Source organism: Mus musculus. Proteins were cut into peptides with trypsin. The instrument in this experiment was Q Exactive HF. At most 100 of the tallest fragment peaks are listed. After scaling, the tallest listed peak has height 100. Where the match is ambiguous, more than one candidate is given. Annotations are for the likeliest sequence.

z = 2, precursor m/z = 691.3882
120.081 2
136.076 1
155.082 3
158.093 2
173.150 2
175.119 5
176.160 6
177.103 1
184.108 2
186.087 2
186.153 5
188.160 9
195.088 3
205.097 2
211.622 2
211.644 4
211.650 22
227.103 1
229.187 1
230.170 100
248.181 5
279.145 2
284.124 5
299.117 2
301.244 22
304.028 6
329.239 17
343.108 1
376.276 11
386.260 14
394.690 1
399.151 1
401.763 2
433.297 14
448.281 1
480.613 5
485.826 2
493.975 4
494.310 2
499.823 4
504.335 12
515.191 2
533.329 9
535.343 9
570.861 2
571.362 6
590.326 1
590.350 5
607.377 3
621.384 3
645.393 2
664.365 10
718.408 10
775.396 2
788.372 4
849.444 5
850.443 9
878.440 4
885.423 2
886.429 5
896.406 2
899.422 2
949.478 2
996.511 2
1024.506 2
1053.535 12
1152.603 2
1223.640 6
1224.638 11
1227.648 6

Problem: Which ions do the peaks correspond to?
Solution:
intact tag 230.17
a1 301.24
b1 329.24
y2 433.30
b2 386.26
y8 1053.54
y3 504.34
y1 376.28
b5 718.41
y4 664.37
a6 850.44
b3 533.33
y6 849.44
b4 590.35
b6 878.44
imm. F 120.08
b7 949.48
y5-NH3 775.40
y7 996.51

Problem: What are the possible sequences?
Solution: [+229.1629]-VGFGQC[+57.0215]AGK[+229.1629] (0.99)